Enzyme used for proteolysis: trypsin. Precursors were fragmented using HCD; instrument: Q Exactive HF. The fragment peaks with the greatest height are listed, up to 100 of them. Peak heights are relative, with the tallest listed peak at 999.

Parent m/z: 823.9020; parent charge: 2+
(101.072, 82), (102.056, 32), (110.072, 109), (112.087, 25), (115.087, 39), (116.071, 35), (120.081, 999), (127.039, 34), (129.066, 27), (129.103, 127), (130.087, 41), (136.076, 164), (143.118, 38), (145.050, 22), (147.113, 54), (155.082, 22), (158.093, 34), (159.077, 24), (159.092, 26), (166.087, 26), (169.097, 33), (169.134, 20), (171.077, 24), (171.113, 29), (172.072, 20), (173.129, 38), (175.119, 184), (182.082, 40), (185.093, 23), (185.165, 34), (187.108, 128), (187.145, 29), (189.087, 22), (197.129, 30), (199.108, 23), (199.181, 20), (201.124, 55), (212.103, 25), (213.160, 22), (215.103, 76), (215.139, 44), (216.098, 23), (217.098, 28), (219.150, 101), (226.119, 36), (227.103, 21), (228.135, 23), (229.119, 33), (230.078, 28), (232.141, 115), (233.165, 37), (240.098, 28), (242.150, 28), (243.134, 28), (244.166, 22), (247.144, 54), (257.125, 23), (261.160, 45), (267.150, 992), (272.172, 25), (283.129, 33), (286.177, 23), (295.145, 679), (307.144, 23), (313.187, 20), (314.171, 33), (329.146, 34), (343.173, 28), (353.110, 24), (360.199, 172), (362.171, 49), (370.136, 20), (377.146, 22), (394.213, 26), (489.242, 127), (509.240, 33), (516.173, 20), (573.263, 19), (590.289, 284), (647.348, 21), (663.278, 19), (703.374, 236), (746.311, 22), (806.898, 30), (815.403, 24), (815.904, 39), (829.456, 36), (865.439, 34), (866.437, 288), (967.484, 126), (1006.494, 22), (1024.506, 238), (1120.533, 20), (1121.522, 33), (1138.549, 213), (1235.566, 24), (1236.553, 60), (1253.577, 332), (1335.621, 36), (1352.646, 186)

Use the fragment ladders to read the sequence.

Precursor neutral mass is 1645.789 Da (m/z 823.9020, charge state 2+).

In the y series, reading runs from the C-terminus and begins at water plus a proton (19.018):
y1 175.119: +156.101 = R
y2 232.141: +57.022 = G
y3 360.199: +128.058 = Q
y4 489.242: +129.043 = E
y5 590.289: +101.047 = T
y6 703.374: +113.085 = L/I
y7 866.437: +163.063 = Y
y8 967.484: +101.047 = T
y9 1024.506: +57.022 = G
y10 1138.549: +114.043 = N
y11 1253.577: +115.028 = D
y12 1352.646: +99.069 = V
From the last y ion up to MH+: 294.15 = a gap consistent with F + F

Here is the b series, read from the N-terminus and starting from a proton (1.007):
b2 295.145: +294.138 = a gap consistent with F + F
b3 394.213: +99.068 = V
b4 509.240: +115.027 = D

The steps fix {294.138}VDNGTYLTEQGR, where a mass stands for residues that they leave open. L stands for leucine or isoleucine, which have the same mass.

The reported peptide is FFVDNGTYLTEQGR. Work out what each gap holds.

The gap of 294.138 is FF, calculated 294.137.
Whole peptide: calculated 1645.774 Da, measured 1645.789.

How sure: 99%
Annotation: 120.081: imm. F; 267.150: a2+; 295.145: b2+; 1253.577: y11+; 866.437: y7+; 590.289: y5+; 1024.506: y9+; 703.374: y6+; 1138.549: y10+; 1352.646: y12+; 175.119: y1+; 360.199: y3+; 136.076: imm. Y; 187.108: internal VD-CO; 489.242: y4+; 967.484: y8+; 232.141: y2+; 219.150: internal FV-CO; 101.072: imm. Q; 215.103: internal VD; 1236.553: y11-NH3+; 247.144: internal FV; 362.171: internal FVD; 215.139: internal LT; 1335.621: y12-NH3+; 158.093: y1-NH3+; 329.146: internal VDN; 509.240: b4+; 1121.522: y10-NH3+; 102.056: imm. E; 197.129: internal LT-H2O; 187.145: internal LT-CO; 343.173: y3-NH3+; 230.078: internal DN; 394.213: b3+; 112.087: imm. R-NH3; 1235.566: y11-H2O+; 159.077: internal GT; 1006.494: y9-H2O+; 1120.533: y10-H2O+; 172.072: internal NG; 573.263: y5-NH3+; 663.278: b6-NH3+